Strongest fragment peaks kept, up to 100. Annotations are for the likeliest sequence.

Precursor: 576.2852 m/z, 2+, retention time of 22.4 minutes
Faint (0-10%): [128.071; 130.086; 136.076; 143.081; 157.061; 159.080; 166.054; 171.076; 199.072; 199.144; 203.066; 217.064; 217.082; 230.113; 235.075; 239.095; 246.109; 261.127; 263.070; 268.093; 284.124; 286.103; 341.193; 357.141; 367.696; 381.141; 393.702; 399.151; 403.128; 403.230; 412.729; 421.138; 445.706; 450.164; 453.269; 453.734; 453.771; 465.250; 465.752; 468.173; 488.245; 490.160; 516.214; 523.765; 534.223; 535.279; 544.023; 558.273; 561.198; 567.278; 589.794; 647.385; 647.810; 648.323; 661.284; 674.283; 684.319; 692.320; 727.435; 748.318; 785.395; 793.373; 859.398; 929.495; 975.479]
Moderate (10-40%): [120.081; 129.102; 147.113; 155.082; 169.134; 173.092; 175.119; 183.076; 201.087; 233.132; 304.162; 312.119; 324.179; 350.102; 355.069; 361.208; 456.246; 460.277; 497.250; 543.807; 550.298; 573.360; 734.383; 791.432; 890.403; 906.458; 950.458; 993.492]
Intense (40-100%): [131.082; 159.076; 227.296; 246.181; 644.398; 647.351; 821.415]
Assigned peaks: 147.113 y1 +K; 246.181 y2 +V; 361.208 y3 +D; 460.277 y4 +V; 573.360 y5 +I; 644.398 y6 +A; 791.432 y7 +M[Oxidation]; 906.458 y8 +N[Deamidated]; 453.734 y8^2+; 993.492 y9 +S; 497.250 y9^2+; 159.076 b2 +SA; 246.109 b3 +S; 129.102 y1-H2O; 130.086 y1-NH3; 727.435 y7-CH4SO; 929.495 y9-CH4SO; 975.479 y9-H2O; 465.250 y9-CH4SO^2+; 488.245 y9-H2O^2+; 523.765 y10-H2O^2+; 490.160 b5-H2O; 561.198 b6-H2O; 674.283 b7-H2O; 131.082 a2; 567.278 parent-H2O^2+; 350.102 int. SN[Deamidated]M[Oxidation]; 421.138 int. ASN[Deamidated]M[Oxidation]; 465.752 y9-CH4SO^2+ iso1
Rank 1: SASN[Deamidated]M[Oxidation]AIVDVK
Confidence: confident, 99%
Mods: deamidation on N4 and oxidation on M5
Monoisotopic mass: 1150.5540 Da
Precursor mass error: +1.6 ppm
Explained intensity: 37%
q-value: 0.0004
Taxon: Homo sapiens

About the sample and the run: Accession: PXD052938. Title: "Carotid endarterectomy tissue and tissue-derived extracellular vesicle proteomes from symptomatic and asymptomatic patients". Material from Homo sapiens was analysed. The protease used was trypsin. Mass spectrometer Orbitrap Exploris 480, fragmentation HCD.